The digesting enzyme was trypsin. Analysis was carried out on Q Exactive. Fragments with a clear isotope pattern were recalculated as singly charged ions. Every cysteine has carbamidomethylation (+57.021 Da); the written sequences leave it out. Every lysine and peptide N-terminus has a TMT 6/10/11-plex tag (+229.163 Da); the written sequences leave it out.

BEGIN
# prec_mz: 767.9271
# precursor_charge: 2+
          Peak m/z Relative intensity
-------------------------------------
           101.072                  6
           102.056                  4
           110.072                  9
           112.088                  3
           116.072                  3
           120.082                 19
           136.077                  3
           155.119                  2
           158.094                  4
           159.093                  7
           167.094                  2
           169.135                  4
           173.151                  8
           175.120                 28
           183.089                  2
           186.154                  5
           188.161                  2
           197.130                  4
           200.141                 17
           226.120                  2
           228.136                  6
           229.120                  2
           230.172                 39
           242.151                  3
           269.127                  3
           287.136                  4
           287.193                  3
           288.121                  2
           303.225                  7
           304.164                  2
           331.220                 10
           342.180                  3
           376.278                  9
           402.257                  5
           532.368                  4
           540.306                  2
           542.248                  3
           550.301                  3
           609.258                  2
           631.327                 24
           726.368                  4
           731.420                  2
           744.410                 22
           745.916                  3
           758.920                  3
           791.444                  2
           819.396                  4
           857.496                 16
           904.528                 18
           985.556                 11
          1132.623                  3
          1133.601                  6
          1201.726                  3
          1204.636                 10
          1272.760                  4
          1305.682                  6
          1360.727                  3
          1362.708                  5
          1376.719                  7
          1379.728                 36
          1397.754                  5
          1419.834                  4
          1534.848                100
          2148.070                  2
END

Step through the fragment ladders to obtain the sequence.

At charge 2+, a precursor m/z of 767.9271 gives a neutral mass of 1533.840 Da.

With water plus a proton (19.018) as the starting point, the y ladder from the C-terminus reads:
y1 175.120: +156.102 = R
y2 304.164: +129.044 = E
y4 550.301: +246.137 = a gap that fits F + V (order open)
y6 791.444: +241.143 = a gap that fits L/I + Q (order open)
y7 904.528: +113.084 = L/I
y(n) 1133.601: +229.073 = a gap that fits D + N (order open)
y(n) 1204.636: +71.035 = A
Beyond the last y ion, up to the whole peptide (MH+): 330.21 = T with the terminal +229.16

b ladder, starting at 1.007 for a proton, read from the N-terminus:
b1 331.220: +330.213 = T with the terminal +229.16
b2 402.257: +71.037 = A
b(n) 631.327: +229.070 = a gap that fits D + N (order open)
b(n) 744.410: +113.083 = L/I
b(n) 857.496: +113.086 = L/I
b(n) 985.556: +128.060 = Q
b(n) 1132.623: +147.067 = F
b(n) 1360.727: +228.104 = a gap that fits D + L/I, or E + V, or M + P, or N + N (order open)
Spacing between the final b ion and MH+ minus water: 156.11 = R

Joining the ladders at b 1132.623 and y 304.164: 99.07 = V

Result: TA<gap 229.070>LLQFVER, incomplete where a mass is shown. Each L may be isoleucine.

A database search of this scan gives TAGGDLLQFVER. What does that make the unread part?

229.070 Da is GGD, whose residues add up to 229.070.
Peptide mass: 1533.835 Da (calculated).

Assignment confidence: almost certain
Interpreted peaks: 101.07 = immonium Q, 102.06 = immonium E, 112.09 = immonium R-NH3, 120.08 = immonium F, 158.09 = y1-NH3, 175.12 = y1, 230.17 = tag ion, 287.14 = y2-NH3, 303.23 = a1, 304.16 = y2, 331.22 = b1, 402.26 = b2, 550.30 = y4, 631.33 = b5, 744.41 = b6, 758.92 = p-H2O++, 791.44 = y6, 857.50 = b7, 904.53 = y7, 985.56 = b8, 1132.62 = b9, 1133.60 = y10, 1204.64 = y11, 1360.73 = b11, 1534.85 = p